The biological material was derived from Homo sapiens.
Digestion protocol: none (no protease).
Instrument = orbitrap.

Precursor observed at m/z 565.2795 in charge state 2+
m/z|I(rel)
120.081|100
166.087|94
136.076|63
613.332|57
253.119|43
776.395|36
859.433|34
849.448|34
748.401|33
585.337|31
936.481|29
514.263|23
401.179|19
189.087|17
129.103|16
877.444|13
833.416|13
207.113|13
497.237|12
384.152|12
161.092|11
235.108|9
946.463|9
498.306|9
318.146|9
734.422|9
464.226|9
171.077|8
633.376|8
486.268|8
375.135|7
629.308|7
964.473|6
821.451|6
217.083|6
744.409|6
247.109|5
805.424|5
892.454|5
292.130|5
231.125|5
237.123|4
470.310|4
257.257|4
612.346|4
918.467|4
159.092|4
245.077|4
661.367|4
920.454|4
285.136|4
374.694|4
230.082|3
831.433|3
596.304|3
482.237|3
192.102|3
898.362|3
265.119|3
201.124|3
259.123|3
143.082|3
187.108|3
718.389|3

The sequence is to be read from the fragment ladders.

Charge 2+ and m/z 565.2795 put the neutral mass of the precursor at 1128.544 Da.

Take a proton (1.007) as the start and read the b series from the N-terminus:
b2 245.077: +244.070 = possibly D + E, or M(+15.99) + P (order not shown)
b3 401.179: +156.102 = R
b4 514.263: +113.084 = L/I
b5 613.332: +99.069 = V
b6 776.395: +163.063 = Y
b7 877.444: +101.049 = T
b8 964.473: +87.029 = S
Mass difference, last b ion to MH+ minus H2O: 147.07 = F

These singly charged ions give only part of the sequence: <244.070>RLVYTSF. I and L are not distinguished.

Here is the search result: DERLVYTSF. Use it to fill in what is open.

DE weighs 244.070, for the gap of 244.070.
Total: 1128.545 Da calculated, 1128.544 Da from the precursor.

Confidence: secure
Fragment ions:
- y1+, 166.087
- y2+, 253.119
- b2+, 245.077
- b3+, 401.179
- b4+, 514.263
- b5+, 613.332
- b6+, 776.395
- b7+, 877.444
- b8+, 964.473
- y2-H2O+, 235.108
- b3-NH3+, 384.152
- b4-NH3+, 497.237
- b5-NH3+, 596.304
- b7-H2O+, 859.433
- b8-H2O+, 946.463
- a2+, 217.083
- a4+, 486.268
- a5+, 585.337
- a6+, 748.401
- a7+, 849.448
- a8+, 936.481
- int(TS-CO), 161.092
- int(TS-H2O), 171.077
- int(TS), 189.087
- int(YT-CO), 237.123
- int(YT-H2O), 247.109
- int(YT), 265.119
- int(ERLV), 498.306
- F immonium, 120.081
- Y immonium, 136.076